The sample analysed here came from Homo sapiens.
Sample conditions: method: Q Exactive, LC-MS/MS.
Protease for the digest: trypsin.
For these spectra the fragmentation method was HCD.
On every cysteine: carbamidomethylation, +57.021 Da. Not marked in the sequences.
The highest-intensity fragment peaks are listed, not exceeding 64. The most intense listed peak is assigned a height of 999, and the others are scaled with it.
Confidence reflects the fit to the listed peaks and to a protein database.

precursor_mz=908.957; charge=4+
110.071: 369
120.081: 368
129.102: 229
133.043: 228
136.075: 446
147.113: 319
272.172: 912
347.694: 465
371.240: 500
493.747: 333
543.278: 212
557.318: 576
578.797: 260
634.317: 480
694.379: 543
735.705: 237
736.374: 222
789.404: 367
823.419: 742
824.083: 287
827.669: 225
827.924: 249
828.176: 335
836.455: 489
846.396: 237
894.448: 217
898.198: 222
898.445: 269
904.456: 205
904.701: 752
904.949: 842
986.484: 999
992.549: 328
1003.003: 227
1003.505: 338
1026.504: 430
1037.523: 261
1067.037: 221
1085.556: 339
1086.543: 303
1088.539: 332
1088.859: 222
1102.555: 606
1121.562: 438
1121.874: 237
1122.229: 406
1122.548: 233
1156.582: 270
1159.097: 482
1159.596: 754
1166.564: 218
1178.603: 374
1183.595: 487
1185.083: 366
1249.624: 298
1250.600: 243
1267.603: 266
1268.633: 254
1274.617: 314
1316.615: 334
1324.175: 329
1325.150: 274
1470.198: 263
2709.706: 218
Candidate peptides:
* NPDRVLIGGDETPEGQRAVQALCAVYEHWVPR - high
Modified residues: only the fixed ones | Chemical formula: C158H246N48O49S | Calculated monoisotopic mass: 3631.7954 Da | Explained intensity: 63% | Source protein: UDP-glucose 6-dehydrogenase (UGDH, O60701) | Protein positions: 174-205 | Neutral mass: 3631.799 Da | Residues whose order the peaks leave open: N1-D10, P13-V19, P31-R32
Fragment annotation:
y_7	986.48
y_2	272.17
p-NH3++++ iso1	904.95
b_22++ iso1	1159.60
p-NH3++++	904.70
y_6	823.42
b_21++	1102.56
y_4	557.32
y_5	694.38
y_3	371.24
y_20++	1183.60
b_22++	1159.10
b_12++	634.32
y_5++	347.69
Y immonium	136.08
H immonium	110.07
y_20+++	789.40
y_8	1085.56
b_19++ iso1	1003.51
y_10	1316.62
y_7++	493.75
b_25++	1324.18
b_24++	1274.62
b_12-H2O	1249.62
y_9	1156.58
b_27++	1470.20
b_10	1037.52
y_9++	578.80
b_12-NH3	1250.60
C(cam) immonium	133.04
b_19++	1003.00
b_20++	1067.04
b_11	1166.56
y_8++	543.28